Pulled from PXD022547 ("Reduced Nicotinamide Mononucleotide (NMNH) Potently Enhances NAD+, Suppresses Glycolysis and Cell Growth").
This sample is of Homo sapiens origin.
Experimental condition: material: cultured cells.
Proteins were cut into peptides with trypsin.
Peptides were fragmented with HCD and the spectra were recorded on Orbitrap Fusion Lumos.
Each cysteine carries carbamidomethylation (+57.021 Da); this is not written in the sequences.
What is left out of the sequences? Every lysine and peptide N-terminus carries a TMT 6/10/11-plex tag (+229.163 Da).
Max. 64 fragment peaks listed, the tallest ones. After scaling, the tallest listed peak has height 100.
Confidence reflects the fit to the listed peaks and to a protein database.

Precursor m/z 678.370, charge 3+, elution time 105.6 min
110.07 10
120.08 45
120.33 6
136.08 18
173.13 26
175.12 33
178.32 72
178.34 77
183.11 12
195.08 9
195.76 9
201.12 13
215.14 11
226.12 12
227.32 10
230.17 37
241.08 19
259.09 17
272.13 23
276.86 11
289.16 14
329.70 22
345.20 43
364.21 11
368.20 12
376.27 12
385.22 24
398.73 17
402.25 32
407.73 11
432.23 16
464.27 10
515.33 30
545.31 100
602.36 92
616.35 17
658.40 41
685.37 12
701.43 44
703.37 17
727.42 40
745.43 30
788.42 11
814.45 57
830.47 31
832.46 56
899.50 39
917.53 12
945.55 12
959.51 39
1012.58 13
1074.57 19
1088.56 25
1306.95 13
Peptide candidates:
* N(+0.98)SLISSLEEEVSILNR (confidence 99%)
Calculated mass: 2032.0891 Da
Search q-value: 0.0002
Protein match: Nuclear mitotic apparatus protein 1 (NUMA1, Q14980)
Position in protein: 1224-1239
Species: Homo sapiens
Measured neutral mass: 2032.088 Da
Order taken from the database: none
Matched peaks:
173.13 → int. SL-CO
175.12 → y1
183.11 → int. SL-H2O
201.12 → int. SL
230.17 → cleaved tag
241.08 → int. EE-H2O
259.09 → int. EE
272.13 → y2-NH3
289.16 → y2
345.20 → b1
385.22 → y3-NH3
402.25 → y3
432.23 → b2
515.33 → y4
545.31 → b3
602.36 → y5
658.40 → b4
701.43 → y6
727.42 → b5-H2O
745.43 → b5
814.45 → b6-H2O
830.47 → y7
832.46 → b6
945.55 → b7
959.51 → y8
1088.56 → y9